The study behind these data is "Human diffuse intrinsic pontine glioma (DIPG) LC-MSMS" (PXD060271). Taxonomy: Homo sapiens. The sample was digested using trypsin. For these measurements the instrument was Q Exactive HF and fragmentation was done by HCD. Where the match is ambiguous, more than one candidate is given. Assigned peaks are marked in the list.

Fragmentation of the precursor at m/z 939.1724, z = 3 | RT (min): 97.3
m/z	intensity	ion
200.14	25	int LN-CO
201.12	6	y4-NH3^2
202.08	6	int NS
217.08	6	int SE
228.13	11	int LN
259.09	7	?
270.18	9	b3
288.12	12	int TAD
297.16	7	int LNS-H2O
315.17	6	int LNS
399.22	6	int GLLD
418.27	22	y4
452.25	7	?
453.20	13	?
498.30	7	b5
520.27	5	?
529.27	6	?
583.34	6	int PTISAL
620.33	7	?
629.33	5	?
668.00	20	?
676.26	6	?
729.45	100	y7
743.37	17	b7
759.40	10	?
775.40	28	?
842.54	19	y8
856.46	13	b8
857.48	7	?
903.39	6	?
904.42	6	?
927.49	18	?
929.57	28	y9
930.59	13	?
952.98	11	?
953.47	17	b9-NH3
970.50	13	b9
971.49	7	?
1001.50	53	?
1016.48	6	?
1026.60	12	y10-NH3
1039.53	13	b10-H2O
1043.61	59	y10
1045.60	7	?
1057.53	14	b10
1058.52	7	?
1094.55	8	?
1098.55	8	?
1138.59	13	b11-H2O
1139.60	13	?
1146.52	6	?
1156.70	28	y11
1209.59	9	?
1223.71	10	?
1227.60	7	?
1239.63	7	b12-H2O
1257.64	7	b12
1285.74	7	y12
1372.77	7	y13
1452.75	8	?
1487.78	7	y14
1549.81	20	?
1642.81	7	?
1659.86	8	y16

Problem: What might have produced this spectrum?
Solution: VGLLDC[Propionamide]ALNSVTADSEINSLPTISALK
How sure: secure, 99%
Next best: none

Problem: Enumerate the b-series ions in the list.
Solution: b3, b5, b7, b8, b9, b10 and b12.